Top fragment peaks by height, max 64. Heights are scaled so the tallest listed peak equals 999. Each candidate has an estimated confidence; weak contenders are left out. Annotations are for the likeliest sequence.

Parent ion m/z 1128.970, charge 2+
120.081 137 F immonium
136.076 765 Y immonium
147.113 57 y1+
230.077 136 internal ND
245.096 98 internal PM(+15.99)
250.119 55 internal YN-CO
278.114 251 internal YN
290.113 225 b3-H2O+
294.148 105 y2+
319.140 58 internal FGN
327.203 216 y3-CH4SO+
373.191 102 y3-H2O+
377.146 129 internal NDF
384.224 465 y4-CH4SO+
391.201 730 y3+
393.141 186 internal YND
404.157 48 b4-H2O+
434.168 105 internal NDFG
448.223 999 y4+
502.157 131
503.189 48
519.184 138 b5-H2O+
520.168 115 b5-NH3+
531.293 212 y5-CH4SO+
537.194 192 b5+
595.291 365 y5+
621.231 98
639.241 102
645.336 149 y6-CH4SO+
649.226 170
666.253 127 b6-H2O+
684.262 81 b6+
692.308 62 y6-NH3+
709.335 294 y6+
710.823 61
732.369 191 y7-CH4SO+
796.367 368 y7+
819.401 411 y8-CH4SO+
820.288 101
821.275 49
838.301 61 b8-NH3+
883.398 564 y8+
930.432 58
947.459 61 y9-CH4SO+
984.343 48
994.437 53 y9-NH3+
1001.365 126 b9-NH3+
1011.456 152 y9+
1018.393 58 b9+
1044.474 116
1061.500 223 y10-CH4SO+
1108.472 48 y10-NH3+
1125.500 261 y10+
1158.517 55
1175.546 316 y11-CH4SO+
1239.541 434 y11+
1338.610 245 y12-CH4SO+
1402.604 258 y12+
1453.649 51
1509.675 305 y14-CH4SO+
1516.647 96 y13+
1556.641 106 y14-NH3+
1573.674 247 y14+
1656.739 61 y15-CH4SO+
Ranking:
  GSYNDFGNYNNQSSNFGPM(+15.99)K 99%
Modified residues: oxidation on M19; Molecular formula: C96H133N27O35S; Precursor neutral mass: 2255.925 Da

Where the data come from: Sampled organism(s): Homo sapiens. Sample conditions: strain: HEK293; material: cells; fraction: 13. Fragmented using HCD.